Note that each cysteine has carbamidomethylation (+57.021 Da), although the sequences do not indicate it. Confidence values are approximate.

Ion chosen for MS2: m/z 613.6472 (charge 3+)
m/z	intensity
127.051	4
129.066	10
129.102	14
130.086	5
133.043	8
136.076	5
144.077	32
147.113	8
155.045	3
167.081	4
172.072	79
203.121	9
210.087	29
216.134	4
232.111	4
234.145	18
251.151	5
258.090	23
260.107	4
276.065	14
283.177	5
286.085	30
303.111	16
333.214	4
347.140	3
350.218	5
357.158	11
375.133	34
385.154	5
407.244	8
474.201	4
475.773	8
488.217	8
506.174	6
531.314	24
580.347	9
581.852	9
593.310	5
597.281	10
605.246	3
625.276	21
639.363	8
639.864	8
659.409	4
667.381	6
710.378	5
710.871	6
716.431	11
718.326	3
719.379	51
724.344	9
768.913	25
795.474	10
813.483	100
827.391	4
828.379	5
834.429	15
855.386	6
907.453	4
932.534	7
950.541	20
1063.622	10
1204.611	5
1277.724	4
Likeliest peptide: [Carbamyl]-QMVCDVLHPGKPTVSK - 80%; alternatively none of these - 20%
Observed mass: 1837.920 Da
Marked peaks: [(147.113, "y1+"), (234.145, "y2+"), (333.214, "y3+"), (531.314, "y5+"), (659.409, "y6+"), (716.431, "y7+"), (813.483, "y8+"), (407.244, "y8++"), (950.541, "y9+"), (475.773, "y9++"), (1063.622, "y10+"), (581.852, "y11++"), (1277.724, "y12+"), (639.363, "y12++"), (719.379, "y13++"), (768.913, "y14++"), (834.429, "y15++"), (172.072, "b1+"), (303.111, "b2+"), (129.102, "y1-H2O+"), (130.086, "y1-NH3+"), (216.134, "y2-H2O+"), (795.474, "y8-H2O+"), (932.534, "y9-H2O+"), (710.378, "y13-H2O++"), (710.871, "y13-NH3++"), (286.085, "b2-NH3+"), (385.154, "b3-NH3+"), (144.077, "a1+"), (232.111, "internal VC-CO"), (251.151, "internal LH"), (260.107, "internal VC"), (276.065, "internal CD"), (283.177, "internal PGK"), (350.218, "internal VLH"), (375.133, "internal VCD"), (474.201, "internal VCDV"), (488.217, "internal CDVL"), (506.174, "internal MVCD"), (580.347, "internal PGKPTV"), (133.043, "C(cam) immonium"), (639.864, "y12++ isotope")]

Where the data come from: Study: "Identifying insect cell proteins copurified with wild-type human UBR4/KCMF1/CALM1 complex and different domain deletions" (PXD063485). The biological material was derived from Trichoplusia ni. Conditions of this sample: strain: High Five cells; material: purified recombinant human UBR4/KCMF1/CALM1 complex with copurified insect proteins; extract: HisTrap affinity and size-exclusion purification. Proteolytic enzyme: trypsin. Tandem mass spectra were obtained on Orbitrap Exploris 480 by means of HCD fragmentation.